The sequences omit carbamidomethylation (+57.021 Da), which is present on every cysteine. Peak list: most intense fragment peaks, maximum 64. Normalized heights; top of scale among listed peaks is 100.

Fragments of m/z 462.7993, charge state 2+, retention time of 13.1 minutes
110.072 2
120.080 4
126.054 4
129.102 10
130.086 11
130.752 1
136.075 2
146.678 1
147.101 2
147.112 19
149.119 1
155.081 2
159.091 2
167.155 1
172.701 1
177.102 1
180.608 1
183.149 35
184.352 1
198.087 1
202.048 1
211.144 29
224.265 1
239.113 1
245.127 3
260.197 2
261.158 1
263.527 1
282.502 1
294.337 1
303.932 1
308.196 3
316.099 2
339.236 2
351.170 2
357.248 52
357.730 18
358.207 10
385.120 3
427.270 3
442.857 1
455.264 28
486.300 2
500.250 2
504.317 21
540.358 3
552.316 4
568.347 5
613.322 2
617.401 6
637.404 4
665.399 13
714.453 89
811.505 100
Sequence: IPPLFPIK (99%)
Chemical formula: C48H77N9O9; Intensity explained: 88%; Backbone bonds with an ion: 7 of 7; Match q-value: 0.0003; Precursor neutral mass: 923.584 Da; Residues whose order the peaks leave open: none
Identified fragments:
110.072 2 unassigned
120.080 4 F immonium
126.054 4 unassigned
129.102 10 y1-H2O+
130.086 11 y1-NH3+
130.752 1 unassigned
136.075 2 unassigned
146.678 1 unassigned
147.101 2 unassigned
147.112 19 y1+
149.119 1 unassigned
155.081 2 unassigned
159.091 2 unassigned
167.155 1 unassigned
172.701 1 unassigned
177.102 1 unassigned
180.608 1 unassigned
183.149 35 a2+
184.352 1 unassigned
198.087 1 unassigned
202.048 1 unassigned
211.144 29 b2+
224.265 1 unassigned
239.113 1 unassigned
245.127 3 internal FP
260.197 2 y2+
261.158 1 internal LF
263.527 1 unassigned
282.502 1 unassigned
294.337 1 unassigned
303.932 1 unassigned
308.196 3 b3+
316.099 2 unassigned
339.236 2 y3-H2O+
351.170 2 unassigned
357.248 52 y3+
357.730 18 y6++
358.207 10 unassigned
385.120 3 unassigned
427.270 3 unassigned
442.857 1 unassigned
455.264 28 internal PPLF
486.300 2 unassigned
500.250 2 unassigned
504.317 21 y4+
540.358 3 unassigned
552.316 4 internal PPLFP
568.347 5 b5+
613.322 2 unassigned
617.401 6 y5+
637.404 4 a6+
665.399 13 b6+
714.453 89 y6+
811.505 100 y7+

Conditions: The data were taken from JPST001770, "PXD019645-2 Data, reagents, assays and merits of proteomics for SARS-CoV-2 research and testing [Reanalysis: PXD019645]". Proteolysis: trypsin. Instrument used: Orbitrap Fusion Lumos.